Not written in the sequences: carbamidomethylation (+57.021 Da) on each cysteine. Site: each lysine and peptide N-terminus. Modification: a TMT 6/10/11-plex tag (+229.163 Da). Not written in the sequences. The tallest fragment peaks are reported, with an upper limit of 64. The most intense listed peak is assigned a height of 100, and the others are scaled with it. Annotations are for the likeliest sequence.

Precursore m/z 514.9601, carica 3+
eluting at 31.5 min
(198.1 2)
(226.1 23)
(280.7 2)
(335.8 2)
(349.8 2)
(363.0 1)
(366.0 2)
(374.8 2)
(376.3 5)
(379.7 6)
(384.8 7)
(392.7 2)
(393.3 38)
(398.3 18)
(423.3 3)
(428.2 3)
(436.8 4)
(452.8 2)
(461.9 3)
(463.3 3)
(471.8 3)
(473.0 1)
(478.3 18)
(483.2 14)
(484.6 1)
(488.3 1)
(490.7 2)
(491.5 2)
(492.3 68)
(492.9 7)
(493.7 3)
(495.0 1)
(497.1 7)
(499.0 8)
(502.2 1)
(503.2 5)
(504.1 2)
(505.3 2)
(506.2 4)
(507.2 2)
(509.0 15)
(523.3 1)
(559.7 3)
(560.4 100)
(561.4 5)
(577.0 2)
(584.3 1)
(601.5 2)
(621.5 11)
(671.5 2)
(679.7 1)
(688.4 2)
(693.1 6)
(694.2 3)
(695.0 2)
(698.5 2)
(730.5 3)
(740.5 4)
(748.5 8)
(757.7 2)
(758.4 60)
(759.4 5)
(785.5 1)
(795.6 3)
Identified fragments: 560.4 = y3; 492.3 = b6^2; 758.4 = b4; 393.3 = b1 or y5^2; 478.3 = a2; 509.0 = precursor-H2O^3; 483.2 = b6-H2O^2; 621.5 = b3; 379.7 = b4^2; 376.3 = y1; 759.4 = b4+i; 561.4 = y3+i; 461.9 = y6^2; 463.3 = y2
Shortlist:
1. YLDHPQPSK (0.99)
Mods: only the fixed ones | Elemental formula: C65[13C]8H113N15[15N]2O19 | Explained intensity: 66% | Protein's organism: Homo sapiens | Precursor neutral mass: 1541.858 Da | Order not fixed by the main ion series: Y1-D3, P5-Q6

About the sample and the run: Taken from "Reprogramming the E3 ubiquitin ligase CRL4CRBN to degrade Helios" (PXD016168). The sample derives from Homo sapiens. Sample conditions: run type: fraction series; strain: Jurkat; material: cells; health: T-cell acute lymphoblastic leukemia cell line; time: 4 hours; tmt channels: vehicle (DMSO) x3, ALV1 1 µM, ALV2 1 µM; fraction: 12. The peptides result from digestion with trypsin. Note that the data were acquired on Orbitrap Fusion Lumos with CID fragmentation. The fragment scans are low resolution (about ±0.5 m/z).